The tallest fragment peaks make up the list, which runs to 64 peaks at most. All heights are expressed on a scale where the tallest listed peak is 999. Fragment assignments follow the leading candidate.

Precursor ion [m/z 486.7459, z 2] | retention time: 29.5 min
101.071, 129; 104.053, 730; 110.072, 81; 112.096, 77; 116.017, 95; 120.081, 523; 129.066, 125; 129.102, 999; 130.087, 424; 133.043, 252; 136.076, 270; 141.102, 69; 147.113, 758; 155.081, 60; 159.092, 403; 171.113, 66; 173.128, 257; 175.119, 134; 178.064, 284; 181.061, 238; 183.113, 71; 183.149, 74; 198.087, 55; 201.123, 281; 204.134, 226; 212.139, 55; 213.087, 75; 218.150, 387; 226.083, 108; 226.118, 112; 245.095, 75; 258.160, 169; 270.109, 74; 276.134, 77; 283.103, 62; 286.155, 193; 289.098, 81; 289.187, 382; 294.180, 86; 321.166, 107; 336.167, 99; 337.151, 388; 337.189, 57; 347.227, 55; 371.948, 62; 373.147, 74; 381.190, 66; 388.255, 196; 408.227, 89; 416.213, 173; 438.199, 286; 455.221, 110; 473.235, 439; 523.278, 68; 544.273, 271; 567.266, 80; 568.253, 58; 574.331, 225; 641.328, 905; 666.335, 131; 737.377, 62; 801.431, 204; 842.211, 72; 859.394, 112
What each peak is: 147.11 = y1 | 204.13 = y2 | 416.21 = y4 | 473.24 = y5 | 544.27 = y6 | 641.33 = y7 | 321.17 = y7++ | 859.39 = y9 | 201.12 = b2 | 129.10 = y1-H2O | 130.09 = y1-NH3 | 183.11 = b2-H2O | 173.13 = a2 | 226.12 = int(PAG) | 270.11 = int(GPN[+0.9840]) | 438.20 = int(PAGPN[+0.9840]) | 104.05 = immonium M
ID: ISMPAGPN[+0.9840]GK (highly likely)
Modifications: deamidation on N8
Intensity explained: 48%
Bonds covered: 8 of 9
From protein: Large ribosomal subunit protein bL9 (rplI, S6A8J5)
Residues: 79-88
Observed mass: 971.477 Da

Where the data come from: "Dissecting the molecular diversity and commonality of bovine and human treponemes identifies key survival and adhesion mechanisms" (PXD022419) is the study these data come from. Proteins were proteolysed with trypsin. Instrument = Q Exactive.